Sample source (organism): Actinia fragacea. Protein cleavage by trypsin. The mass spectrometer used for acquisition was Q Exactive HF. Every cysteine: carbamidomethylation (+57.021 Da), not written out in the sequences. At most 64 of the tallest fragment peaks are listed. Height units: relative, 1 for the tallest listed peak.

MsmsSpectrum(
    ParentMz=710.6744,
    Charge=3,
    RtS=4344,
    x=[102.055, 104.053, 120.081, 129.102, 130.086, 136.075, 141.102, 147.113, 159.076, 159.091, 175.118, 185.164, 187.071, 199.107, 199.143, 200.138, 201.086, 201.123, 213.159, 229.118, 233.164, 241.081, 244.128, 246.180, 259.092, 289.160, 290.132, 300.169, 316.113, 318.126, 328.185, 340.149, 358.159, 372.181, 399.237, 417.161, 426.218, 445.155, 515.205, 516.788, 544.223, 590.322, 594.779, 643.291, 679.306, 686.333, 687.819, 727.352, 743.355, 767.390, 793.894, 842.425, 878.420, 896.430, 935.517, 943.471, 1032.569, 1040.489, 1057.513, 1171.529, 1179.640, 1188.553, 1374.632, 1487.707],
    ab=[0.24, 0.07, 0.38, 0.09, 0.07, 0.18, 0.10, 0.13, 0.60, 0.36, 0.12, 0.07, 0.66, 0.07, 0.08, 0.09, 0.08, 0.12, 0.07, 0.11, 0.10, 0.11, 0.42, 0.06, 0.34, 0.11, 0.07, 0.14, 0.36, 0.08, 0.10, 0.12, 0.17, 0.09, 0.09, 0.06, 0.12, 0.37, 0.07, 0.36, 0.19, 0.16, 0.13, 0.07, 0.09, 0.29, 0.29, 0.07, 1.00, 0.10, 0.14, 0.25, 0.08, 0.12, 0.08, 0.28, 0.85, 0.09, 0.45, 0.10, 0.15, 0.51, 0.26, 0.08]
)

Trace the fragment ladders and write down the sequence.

A neutral mass of 2129.001 Da follows from the precursor at m/z 710.6744 with charge 3+.

Stepping through the y ions from the C-terminus, beginning from water plus a proton (19.018):
y1 175.118: +156.100 = R
y2 289.160: +114.042 = N
y3 426.218: +137.058 = H
y5 686.333: +260.115 = tentatively L/I + M(+15.99), or P + Y, order unknown
y6 743.355: +57.022 = G
y7 842.425: +99.070 = V
y8 943.471: +101.046 = T
y9 1057.513: +114.042 = N
y10 1188.553: +131.040 = M
y11 1374.632: +186.079 = W
y12 1487.707: +113.075 = L/I
Step from the final y ion to the whole peptide (MH+): 642.30 = a gap that this step does not resolve

The b-ion series, read from the N-terminus, with a start of 1.007 (one proton):
b ion 187.071: +186.064 = tentatively W, or A + D, or E + G, order unknown
b ion 316.113: +129.042 = E
b ion 445.155: +129.042 = E
b ion 544.223: +99.068 = V
b ion 643.291: +99.068 = V

Combined: <gap 186.064>EEVVLWMNTVG<gap 260.115>HNR. These steps give only the mass of each gap. L = Leu or Ile.

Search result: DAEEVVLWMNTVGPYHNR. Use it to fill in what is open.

- DA: calculated 186.064, observed 186.064
- PY: calculated 260.116, observed 260.115
Peptide mass: 2129.000 Da (calculated).

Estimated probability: 0.99
Peak labels:
175.118 → y1
289.160 → y2
426.218 → y3
686.333 → y5
743.355 → y6
372.181 → y6^2
842.425 → y7
943.471 → y8
1057.513 → y9
1188.553 → y10
594.779 → y10^2
1374.632 → y11
687.819 → y11^2
1487.707 → y12
793.894 → y13^2
187.071 → b2
316.113 → b3
445.155 → b4
544.223 → b5
643.291 → b6
1040.489 → y9-NH3
1171.529 → y10-NH3
679.306 → y11-NH3^2
159.076 → a2
417.161 → a4
185.164 → internal VL-CO
199.143 → internal VV
201.086 → internal AE
201.123 → internal TV
213.159 → internal VL
229.118 → internal EV
241.081 → internal EE-H2O
259.092 → internal EE
290.132 → internal WM-CO
300.169 → internal LW
318.126 → internal WM
328.185 → internal EVV
340.149 → internal EEV-H2O
358.159 → internal EEV
399.237 → internal VLW
102.055 → imm E
104.053 → imm M
136.075 → imm Y
159.091 → imm W